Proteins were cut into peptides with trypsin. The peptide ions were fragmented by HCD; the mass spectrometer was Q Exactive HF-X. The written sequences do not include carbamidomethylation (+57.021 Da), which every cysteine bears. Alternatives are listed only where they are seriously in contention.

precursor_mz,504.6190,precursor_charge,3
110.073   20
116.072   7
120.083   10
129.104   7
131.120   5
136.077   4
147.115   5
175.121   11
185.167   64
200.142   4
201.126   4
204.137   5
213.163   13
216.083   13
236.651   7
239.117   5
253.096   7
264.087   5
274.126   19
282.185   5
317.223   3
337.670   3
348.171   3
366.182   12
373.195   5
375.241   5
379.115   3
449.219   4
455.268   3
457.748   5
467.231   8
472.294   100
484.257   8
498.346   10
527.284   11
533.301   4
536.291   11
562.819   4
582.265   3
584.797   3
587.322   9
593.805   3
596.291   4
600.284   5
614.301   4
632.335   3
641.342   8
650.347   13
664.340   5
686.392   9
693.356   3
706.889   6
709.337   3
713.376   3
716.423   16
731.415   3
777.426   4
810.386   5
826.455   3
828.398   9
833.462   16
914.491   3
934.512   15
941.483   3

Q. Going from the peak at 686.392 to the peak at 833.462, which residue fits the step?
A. Difference 147.070, in line with phenylalanine (F) (residue mass 147.068).

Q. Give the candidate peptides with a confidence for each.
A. {"VILDHTFVDPSLR": 0.99}

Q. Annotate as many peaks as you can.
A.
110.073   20 imm(H)
116.072   7 unknown
120.083   10 imm(F)
129.104   7 unknown
131.120   5 unknown
136.077   4 unknown
147.115   5 unknown
175.121   11 y1
185.167   64 a2
200.142   4 unknown
201.126   4 internal SL
204.137   5 unknown
213.163   13 b2
216.083   13 unknown
236.651   7 y4++
239.117   5 internal HT
253.096   7 internal DH
264.087   5 unknown
274.126   19 unknown
282.185   5 unknown
317.223   3 unknown
337.670   3 unknown
348.171   3 unknown
366.182   12 internal LDH
373.195   5 unknown
375.241   5 y3
379.115   3 unknown
449.219   4 unknown
455.268   3 y4-NH3
457.748   5 unknown
467.231   8 internal LDHT
472.294   100 y4
484.257   8 unknown
498.346   10 unknown
527.284   11 y9-H2O++
533.301   4 unknown
536.291   11 y9++
562.819   4 unknown
582.265   3 unknown
584.797   3 y10-H2O++
587.322   9 y5
593.805   3 y10++
596.291   4 unknown
600.284   5 unknown
614.301   4 unknown
632.335   3 unknown
641.342   8 y11-H2O++
650.347   13 y11++
664.340   5 unknown
686.392   9 y6
693.356   3 unknown
706.889   6 y12++
709.337   3 unknown
713.376   3 unknown
716.423   16 unknown
731.415   3 unknown
777.426   4 unknown
810.386   5 unknown
826.455   3 b7
828.398   9 unknown
833.462   16 y7
914.491   3 unknown
934.512   15 y8
941.483   3 unknown

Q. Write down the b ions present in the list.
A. b2 and b7.

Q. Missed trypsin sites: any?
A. None were missed.

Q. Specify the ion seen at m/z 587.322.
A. The peak at m/z 587.322 comes from y5, that is, the last 5 residues (DPSLR), charge 1+.